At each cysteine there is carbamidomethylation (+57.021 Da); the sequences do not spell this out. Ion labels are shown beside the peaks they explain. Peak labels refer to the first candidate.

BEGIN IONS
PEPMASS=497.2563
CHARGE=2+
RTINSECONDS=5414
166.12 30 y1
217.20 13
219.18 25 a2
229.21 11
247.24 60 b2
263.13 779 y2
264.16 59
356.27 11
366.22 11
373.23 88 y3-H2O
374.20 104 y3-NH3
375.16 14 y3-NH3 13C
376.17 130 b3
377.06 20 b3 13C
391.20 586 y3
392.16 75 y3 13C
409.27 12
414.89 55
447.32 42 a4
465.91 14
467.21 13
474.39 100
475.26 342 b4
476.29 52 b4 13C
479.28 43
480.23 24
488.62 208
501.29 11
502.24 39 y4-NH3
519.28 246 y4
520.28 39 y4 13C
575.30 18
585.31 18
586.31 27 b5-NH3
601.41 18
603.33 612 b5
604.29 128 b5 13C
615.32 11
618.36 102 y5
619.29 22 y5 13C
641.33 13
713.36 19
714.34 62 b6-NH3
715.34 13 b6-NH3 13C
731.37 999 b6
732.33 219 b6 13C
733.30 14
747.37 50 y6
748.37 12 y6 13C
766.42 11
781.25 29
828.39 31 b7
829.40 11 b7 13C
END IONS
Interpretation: VFEVQQPF
Confidence: 0.99
Chemical formula: C48H68N10O13 | Theoretical neutral mass: 992.4967 Da | Mass error: +1.3 ppm | Matched intensity: 87% | Bonds covered: 6 of 7 | Source protein: Plasma protease C1 inhibitor (SERPING1, P05155) | Location: 470-477 | Precursor neutral mass: 992.498 Da

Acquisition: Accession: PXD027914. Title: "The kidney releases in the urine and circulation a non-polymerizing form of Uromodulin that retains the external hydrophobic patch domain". The sample material stems from Homo sapiens. Digestion: chymotrypsin. For these spectra the fragmentation method was CID. Fragments were measured at unit resolution, so match them within 0.5 m/z.